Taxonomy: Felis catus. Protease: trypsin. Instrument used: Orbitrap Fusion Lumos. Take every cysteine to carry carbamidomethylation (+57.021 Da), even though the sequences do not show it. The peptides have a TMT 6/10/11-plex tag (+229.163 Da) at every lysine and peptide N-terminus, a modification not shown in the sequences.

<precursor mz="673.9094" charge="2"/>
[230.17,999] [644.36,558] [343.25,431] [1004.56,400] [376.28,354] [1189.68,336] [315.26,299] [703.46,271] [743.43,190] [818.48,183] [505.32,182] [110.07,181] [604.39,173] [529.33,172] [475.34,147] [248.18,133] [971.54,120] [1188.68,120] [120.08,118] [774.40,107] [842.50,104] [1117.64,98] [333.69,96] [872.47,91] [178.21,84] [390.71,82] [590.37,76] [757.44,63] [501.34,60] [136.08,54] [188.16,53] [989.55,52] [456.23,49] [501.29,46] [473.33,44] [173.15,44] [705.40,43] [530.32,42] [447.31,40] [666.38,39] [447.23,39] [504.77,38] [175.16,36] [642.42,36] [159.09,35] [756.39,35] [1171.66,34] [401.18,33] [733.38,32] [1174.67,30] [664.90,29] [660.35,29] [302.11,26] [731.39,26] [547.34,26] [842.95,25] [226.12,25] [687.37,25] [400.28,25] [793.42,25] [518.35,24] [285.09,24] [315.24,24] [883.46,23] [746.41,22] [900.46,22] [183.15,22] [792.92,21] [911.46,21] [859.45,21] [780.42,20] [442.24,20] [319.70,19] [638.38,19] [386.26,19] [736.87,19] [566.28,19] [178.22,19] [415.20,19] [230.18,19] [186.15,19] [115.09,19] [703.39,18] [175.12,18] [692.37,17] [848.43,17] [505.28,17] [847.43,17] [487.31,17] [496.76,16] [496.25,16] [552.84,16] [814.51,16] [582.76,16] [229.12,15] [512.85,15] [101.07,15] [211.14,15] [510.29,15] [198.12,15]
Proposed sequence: IWDVVEK
Est. probability: 80%
Next best: -
Precursor neutral mass: 1345.804 Da
Ion assignments:
376.28 → y1
505.32 → y2
604.39 → y3
703.46 → y4
818.48 → y5
1004.56 → y6
343.25 → b1
644.36 → b3
743.43 → b4
842.50 → b5
971.54 → b6
487.31 → y2-H2O
315.26 → a1
501.34 → a2
814.51 → a5
664.90 → parent-H2O 2+
229.12 → internal-VE
302.11 → internal-WD
401.18 → internal-WDV
159.09 → W immonium
230.17 → tag ion